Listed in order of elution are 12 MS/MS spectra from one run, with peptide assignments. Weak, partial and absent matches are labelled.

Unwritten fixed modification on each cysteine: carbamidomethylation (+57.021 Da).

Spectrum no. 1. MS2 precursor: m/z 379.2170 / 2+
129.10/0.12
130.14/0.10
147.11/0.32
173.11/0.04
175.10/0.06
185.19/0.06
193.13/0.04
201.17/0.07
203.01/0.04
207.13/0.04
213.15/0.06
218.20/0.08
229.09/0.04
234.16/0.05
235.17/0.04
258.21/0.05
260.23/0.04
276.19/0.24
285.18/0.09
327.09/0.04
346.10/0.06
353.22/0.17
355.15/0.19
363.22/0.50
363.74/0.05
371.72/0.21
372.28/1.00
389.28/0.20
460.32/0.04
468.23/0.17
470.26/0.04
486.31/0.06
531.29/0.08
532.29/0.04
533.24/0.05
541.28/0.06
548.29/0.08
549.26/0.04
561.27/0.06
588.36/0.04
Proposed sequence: unassigned

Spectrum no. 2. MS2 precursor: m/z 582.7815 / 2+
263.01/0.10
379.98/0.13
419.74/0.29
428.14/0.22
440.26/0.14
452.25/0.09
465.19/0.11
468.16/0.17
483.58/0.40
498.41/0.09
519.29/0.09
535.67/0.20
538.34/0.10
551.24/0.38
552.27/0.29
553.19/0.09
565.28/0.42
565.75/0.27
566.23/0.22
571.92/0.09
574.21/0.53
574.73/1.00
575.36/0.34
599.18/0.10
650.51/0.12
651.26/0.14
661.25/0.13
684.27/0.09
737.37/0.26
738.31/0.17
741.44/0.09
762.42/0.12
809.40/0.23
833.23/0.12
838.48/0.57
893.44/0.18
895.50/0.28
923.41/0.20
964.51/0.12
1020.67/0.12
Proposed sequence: unidentified

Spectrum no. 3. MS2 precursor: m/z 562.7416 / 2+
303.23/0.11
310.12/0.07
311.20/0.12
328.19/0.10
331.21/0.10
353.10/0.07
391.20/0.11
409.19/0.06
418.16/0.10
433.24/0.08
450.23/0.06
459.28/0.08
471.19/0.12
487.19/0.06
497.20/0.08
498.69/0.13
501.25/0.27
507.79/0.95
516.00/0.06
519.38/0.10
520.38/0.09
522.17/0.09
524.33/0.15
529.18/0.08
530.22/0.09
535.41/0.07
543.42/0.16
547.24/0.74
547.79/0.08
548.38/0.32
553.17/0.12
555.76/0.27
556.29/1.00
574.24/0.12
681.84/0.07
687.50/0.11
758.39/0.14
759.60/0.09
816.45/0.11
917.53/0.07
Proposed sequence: unidentified

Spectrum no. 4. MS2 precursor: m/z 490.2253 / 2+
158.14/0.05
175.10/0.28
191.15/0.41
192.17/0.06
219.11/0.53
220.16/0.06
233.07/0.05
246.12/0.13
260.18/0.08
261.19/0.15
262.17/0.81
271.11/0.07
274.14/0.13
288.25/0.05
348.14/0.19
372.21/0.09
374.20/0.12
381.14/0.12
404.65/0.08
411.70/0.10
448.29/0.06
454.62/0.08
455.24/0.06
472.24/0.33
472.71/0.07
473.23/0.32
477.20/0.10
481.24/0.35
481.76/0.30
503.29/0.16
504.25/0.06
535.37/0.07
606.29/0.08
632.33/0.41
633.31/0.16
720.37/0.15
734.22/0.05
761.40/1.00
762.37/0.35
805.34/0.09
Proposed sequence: AFEEEQAR
Match confidence: 98%
Elemental formula: C41H62N12O16 | Order taken from the database: none
Annotated peaks:
175.10 y_1
246.12 y_2
374.20 y_3
503.29 y_4
632.33 y_5
761.40 y_6
381.14 y_6^2+
454.62 y_7^2+
219.11 b_2
348.14 b_3
477.20 b_4
606.29 b_5
734.22 b_6
805.34 b_7
158.14 y_1-17
372.21 y_6-18^2+
191.15 a_2
481.24 parent-18^2+
504.25 y_4 13C
633.31 y_5 13C
762.37 y_6 13C

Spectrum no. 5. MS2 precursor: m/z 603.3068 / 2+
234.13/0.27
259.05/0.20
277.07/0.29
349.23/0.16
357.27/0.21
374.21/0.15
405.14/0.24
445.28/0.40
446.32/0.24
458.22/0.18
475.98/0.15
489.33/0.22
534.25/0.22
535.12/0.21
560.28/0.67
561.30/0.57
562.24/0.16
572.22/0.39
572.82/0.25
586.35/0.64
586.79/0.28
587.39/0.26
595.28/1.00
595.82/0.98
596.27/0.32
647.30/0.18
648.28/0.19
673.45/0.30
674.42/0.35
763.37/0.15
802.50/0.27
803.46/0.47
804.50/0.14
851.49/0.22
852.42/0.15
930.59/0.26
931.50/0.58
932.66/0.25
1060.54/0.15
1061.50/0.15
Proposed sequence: unassigned

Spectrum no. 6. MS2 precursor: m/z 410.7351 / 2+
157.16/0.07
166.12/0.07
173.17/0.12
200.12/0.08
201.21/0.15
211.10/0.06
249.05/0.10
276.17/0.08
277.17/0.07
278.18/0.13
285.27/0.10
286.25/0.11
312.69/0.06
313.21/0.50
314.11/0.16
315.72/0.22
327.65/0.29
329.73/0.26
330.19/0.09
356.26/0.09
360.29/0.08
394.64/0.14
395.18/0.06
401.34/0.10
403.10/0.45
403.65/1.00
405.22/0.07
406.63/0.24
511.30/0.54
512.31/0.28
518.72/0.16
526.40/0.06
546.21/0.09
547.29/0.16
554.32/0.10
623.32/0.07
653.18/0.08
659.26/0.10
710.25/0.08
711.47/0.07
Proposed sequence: not identified

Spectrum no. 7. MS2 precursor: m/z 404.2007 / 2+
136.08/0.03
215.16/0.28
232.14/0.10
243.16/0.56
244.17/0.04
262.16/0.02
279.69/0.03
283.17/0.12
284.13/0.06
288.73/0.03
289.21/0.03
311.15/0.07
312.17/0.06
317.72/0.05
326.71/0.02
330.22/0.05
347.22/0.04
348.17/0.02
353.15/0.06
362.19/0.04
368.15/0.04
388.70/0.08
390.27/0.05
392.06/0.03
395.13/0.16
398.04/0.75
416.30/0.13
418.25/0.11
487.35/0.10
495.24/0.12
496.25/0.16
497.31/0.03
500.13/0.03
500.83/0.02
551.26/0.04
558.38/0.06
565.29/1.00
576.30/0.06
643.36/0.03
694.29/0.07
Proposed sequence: IEFADGR
Match confidence: 90%
Elemental formula: C35H54N10O12 | Order taken from the database: G6-R7
Annotated peaks:
232.14 y_2
347.22 y_3
418.25 y_4
565.29 y_5
283.17 y_5^2+
694.29 y_6
243.16 b_2
390.27 b_3
576.30 b_5
330.22 y_3-17
362.19 a_3
215.16 a_2 or y_2-17
395.13 parent-18^2+

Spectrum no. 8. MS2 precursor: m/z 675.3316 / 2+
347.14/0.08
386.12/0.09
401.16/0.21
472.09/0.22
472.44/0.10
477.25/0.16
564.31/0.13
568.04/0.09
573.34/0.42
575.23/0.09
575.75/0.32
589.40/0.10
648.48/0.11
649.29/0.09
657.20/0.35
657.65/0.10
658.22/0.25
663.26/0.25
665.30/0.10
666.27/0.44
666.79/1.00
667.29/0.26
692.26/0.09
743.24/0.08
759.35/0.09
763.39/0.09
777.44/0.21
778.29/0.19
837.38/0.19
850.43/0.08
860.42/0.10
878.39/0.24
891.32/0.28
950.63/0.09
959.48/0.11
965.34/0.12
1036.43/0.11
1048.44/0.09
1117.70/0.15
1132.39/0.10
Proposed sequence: MTSASEAVTPEVK
Match confidence: 80%
Annotated peaks:
472.09 y_4
573.34 y_5
743.24 y_7
959.48 y_9
1117.70 y_11
777.44 b_8
878.39 b_9
759.35 b_8-18
860.42 b_9-18
666.79 parent-18^2+

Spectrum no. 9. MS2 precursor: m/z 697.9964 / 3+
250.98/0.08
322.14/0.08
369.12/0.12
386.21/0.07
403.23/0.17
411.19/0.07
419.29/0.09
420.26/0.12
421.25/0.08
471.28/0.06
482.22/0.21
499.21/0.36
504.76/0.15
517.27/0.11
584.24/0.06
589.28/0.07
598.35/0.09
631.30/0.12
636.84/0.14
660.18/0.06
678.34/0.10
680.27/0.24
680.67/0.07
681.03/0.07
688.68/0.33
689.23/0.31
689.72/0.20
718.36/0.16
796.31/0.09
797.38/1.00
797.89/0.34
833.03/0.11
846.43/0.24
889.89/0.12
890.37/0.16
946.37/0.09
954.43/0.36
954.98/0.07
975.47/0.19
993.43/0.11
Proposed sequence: ALENAPASDSQPPMVGQSHR
Match confidence: 90%
Elemental formula: C86H138N28O31S | Order taken from the database: A1-L2, P6-Q11, P12-V15, G16-R20
Annotated peaks:
584.24 y_5
504.76 y_9^2+
797.38 y_15^2+
833.03 y_16^2+
890.37 y_17^2+
954.43 y_18^2+
636.84 y_18^3+
499.21 b_5
796.31 y_7-18
411.19 b_4-17
482.22 b_5-17
471.28 a_5

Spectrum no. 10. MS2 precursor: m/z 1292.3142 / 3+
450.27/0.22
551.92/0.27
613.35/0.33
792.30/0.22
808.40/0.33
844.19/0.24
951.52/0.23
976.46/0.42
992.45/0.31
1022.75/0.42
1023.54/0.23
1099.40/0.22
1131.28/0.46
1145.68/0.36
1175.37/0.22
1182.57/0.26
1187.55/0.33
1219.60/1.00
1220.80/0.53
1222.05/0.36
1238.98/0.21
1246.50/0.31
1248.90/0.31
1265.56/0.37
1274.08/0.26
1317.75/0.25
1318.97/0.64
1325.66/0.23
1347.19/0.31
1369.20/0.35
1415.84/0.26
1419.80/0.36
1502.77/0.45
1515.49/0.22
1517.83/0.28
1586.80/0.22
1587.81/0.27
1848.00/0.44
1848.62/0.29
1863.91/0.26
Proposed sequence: unknown

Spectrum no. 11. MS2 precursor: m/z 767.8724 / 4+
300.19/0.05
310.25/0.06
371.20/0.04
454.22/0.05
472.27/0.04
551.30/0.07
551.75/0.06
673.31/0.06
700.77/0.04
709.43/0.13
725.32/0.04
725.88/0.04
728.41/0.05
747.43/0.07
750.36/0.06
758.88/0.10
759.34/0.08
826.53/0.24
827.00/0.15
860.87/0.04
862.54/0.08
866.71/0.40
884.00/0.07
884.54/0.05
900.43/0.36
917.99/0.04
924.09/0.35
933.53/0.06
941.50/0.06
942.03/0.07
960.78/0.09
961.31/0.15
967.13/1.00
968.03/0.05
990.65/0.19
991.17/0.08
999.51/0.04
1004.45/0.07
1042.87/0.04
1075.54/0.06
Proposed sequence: VAEATGNVDKSDDDPVIQQHYANEALLR
Match confidence: 90%
Elemental formula: C130H206N38O48 | Order taken from the database: V1-A2, T5-D12, P15-V16, I17-R28
Annotated peaks:
728.41 y_12^2+
826.53 y_14^2+
884.00 y_15^2+
941.50 y_16^2+
900.43 y_24^3+
924.09 y_25^3+
967.13 y_26^3+
300.19 b_3
371.20 b_4
709.43 b_14^2+
725.32 b_8-17
866.71 y_23^3+ or b_24^3+
990.65 y_27^3+ or y_17-17^2+

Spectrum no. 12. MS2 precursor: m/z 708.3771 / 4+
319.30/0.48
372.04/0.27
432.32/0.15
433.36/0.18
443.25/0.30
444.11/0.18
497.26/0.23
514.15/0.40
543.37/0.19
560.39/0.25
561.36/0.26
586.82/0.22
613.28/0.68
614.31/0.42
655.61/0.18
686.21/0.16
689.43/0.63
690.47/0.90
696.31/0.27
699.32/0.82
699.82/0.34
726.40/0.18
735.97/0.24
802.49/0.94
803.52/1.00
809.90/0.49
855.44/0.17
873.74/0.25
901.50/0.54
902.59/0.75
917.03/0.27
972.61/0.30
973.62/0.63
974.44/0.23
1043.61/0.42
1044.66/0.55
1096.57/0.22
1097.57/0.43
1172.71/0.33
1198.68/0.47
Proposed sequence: not identified

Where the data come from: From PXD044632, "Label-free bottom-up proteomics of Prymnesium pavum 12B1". The sample was sourced from Prymnesium parvum. Bottom-up label-free proteomics of the haptophyte alga Prymnesium parvum strain 12B1, aimed at finding tryptic peptides that confirm expression of the putative giant PKZILLA polyketide synthase proteins. One cell pellet was digested and injected three times as technical replicates. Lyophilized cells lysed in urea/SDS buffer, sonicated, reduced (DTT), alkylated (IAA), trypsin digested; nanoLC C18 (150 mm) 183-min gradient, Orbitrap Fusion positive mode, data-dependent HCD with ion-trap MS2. Sample details: strain: 12B1; material: lyophilized cell pellet; extract: tryptic peptides (urea/SDS lysate). The proteins were cleaved with trypsin. Instrument: Orbitrap Fusion (fragmentation by CID). Low-resolution MS/MS; allow 0.5 m/z on fragment masses.